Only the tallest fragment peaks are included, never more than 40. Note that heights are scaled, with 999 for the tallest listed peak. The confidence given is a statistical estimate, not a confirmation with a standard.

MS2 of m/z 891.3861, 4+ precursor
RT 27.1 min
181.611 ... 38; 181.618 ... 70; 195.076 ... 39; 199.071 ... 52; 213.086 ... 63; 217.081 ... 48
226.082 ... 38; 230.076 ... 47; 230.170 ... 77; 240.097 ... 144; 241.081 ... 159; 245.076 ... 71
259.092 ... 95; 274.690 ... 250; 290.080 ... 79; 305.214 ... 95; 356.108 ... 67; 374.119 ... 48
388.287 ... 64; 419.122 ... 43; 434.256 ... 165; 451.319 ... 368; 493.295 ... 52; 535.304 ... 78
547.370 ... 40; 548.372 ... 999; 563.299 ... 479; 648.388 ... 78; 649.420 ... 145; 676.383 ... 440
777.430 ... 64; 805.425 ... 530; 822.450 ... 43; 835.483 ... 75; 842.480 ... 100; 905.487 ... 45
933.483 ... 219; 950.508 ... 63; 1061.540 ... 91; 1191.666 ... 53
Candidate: (+304.21)-EELEQQTDGDC(+57.02)EEDEEEENDGETPK(+304.21), probability 90%
Modified residues: a TMTpro tag on the N-terminus, carbamidomethylation on C11 and a TMTpro tag on K25
Calculated mass: 3561.5194 Da
Precursor mass error: -1.1 ppm
Cleavages seen: 11 of 24
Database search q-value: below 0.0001
Protein: Translocation protein SEC62 (SEC62, Q99442)
Organism: Homo sapiens
Order not shown by the fragments: T7-N19, G21-E22
Fragment ions:
548.372 → y2
805.425 → b4
563.299 → b2
676.383 → b3
451.319 → y1
274.690 → y2^2
933.483 → b5
434.256 → b1
241.081 → int(EE-H2O)
649.420 → y3
259.092 → int(EE)
305.214 → cleaved tag
1061.540 → b6
290.080 → int(C(+57.02)E)
535.304 → a2
648.388 → a3
835.483 → y5
245.076 → int(ED)
356.108 → int(EED-H2O)
777.430 → a4
950.508 → y6
199.071 → int(TD-H2O)
217.081 → int(TD)
374.119 → int(EED)
230.076 → int(ND)
905.487 → a5
419.122 → int(C(+57.02)EE)

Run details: Sampled organism(s): Homo sapiens. The study asks how inhibition of Aurora kinase B with barasertib changes protein phosphorylation in wild-type and Cdh1 mutant RPE1 cells. Conditions were multiplexed with TMT16 labelling, and phosphopeptides were enriched and analysed; both runs hold the pooled labelled mix. Sample conditions: strain: RPE1; material: cells; tmt mix: wild type and Cdh1 mutant, barasertib and untreated. For digestion, trypsin was used. Acquisition details: instrument Orbitrap Eclipse, fragmentation HCD.